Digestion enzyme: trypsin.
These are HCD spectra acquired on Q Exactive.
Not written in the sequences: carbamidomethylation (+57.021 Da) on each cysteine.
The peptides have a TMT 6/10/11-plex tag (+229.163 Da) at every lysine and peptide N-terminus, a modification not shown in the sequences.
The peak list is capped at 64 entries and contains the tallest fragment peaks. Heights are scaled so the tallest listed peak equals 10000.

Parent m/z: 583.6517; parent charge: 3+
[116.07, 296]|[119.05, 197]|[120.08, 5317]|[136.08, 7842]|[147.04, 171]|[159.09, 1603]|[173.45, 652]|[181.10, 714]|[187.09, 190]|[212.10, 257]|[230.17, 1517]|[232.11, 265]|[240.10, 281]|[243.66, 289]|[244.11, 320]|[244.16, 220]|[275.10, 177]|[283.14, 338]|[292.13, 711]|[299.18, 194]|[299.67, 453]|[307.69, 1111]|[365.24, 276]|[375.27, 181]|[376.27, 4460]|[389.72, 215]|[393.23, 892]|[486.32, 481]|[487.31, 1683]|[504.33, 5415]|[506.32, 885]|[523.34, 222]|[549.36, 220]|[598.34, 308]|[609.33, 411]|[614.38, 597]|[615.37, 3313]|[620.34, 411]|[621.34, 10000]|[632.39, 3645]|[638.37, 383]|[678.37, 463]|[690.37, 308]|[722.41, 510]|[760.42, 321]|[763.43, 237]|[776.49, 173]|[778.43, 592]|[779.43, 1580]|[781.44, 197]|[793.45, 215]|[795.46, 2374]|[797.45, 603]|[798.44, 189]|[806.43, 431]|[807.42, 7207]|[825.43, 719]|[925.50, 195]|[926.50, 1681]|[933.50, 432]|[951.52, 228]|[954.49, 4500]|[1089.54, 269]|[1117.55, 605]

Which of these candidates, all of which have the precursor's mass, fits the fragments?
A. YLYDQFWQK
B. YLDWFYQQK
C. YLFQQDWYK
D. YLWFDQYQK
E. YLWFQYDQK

YLDWFYQQK (B).

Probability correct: 0.99
Marked peaks: y1+ +K at 376.27, y2+ +Q at 504.33, y3+ +Q at 632.39, y4+ +Y at 795.46, b1+ +Y at 393.23, b2+ +L at 506.32, b3+ +D at 621.34, b4+ +W at 807.42, b5+ +F at 954.49, b6+ +Y at 1117.55, y2-H2O+ at 486.32, y2-NH3+ at 487.31, y2-NH3++ at 244.16, y3-H2O+ at 614.38, y3-NH3+ at 615.37, y4-NH3+ at 778.43, y4-NH3++ at 389.72, y5-NH3+ at 925.50, a1+ at 365.24, a4+ at 779.43, a5+ at 926.50, internal YQ at 292.13, immonium F at 120.08, immonium Y at 136.08, immonium W at 159.09, cleaved tag at 230.17